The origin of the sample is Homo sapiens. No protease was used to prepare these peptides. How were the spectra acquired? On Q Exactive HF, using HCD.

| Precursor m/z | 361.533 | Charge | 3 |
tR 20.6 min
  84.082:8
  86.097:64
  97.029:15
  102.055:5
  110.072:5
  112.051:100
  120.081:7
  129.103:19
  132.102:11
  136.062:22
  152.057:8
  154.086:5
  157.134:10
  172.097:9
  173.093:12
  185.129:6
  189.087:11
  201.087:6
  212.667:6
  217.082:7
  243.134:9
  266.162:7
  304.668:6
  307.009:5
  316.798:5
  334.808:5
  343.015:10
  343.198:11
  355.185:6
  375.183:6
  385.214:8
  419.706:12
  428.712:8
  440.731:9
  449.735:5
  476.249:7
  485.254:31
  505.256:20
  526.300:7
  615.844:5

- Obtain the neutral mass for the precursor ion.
  By the relation M = (m/z − 1.00728) × 3, M is 1081.577 Da.

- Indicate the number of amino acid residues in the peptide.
  The peptide has 9 residues.

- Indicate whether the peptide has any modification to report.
  No, nothing to report.

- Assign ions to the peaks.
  [(132.102, "y1"), (526.300, "y4"), (385.214, "y6++"), (449.735, "y7++"), (485.254, "y8++"), (185.129, "b2"), (476.249, "b8++"), (243.134, "y2-H2O"), (440.731, "y7-H2O++"), (157.134, "a2"), (84.082, "immonium K-NH3"), (86.097, "immonium L/I"), (102.055, "immonium E"), (110.072, "immonium H")]

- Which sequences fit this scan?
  {"LAEDKHKEL": "99%"}

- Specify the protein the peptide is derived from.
  Adenosine kinase (ADK, P55263), residues 57 to 65.